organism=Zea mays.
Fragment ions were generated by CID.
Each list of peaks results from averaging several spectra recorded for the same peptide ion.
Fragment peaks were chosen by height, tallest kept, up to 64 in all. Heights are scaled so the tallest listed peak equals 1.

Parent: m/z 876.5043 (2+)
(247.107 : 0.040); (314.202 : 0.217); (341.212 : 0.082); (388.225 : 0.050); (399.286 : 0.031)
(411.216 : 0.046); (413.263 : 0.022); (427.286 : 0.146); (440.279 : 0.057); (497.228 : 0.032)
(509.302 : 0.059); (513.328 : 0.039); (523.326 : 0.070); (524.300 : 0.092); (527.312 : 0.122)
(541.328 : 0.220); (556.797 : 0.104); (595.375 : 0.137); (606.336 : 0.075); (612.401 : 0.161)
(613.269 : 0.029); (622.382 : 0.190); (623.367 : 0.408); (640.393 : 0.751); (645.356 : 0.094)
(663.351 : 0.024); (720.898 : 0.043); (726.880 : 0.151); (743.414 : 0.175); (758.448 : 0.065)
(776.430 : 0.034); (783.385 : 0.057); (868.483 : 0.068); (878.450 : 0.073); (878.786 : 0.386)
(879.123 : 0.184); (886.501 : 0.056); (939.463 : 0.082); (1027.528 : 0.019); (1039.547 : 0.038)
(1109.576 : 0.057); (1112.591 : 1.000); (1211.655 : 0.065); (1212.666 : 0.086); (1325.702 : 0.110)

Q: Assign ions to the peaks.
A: y4 = 388.225; y7 = 645.356; y8 = 758.448; y9 = 886.501; y11 = 1112.591; y11++ = 556.797; y12 = 1211.655; y12++ = 606.336; y13 = 1325.702; y13++ = 663.351; y15++ = 776.430; b3 = 314.202; b4 = 427.286; b5 = 541.328; b6 = 640.393; y9-H2O = 868.483; b5-H2O = 523.326; b5-NH3 = 524.300; b6-H2O = 622.382; b6-NH3 = 623.367; a4 = 399.286; a5 = 513.328; a6 = 612.401; internal-LLN = 341.212; internal-LLNV = 440.279; y12 isotope = 1212.666

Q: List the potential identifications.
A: SLLLNVPEQLSAVAAAR
P(correct): 0.99

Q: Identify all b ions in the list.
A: b3, b4, b5 and b6.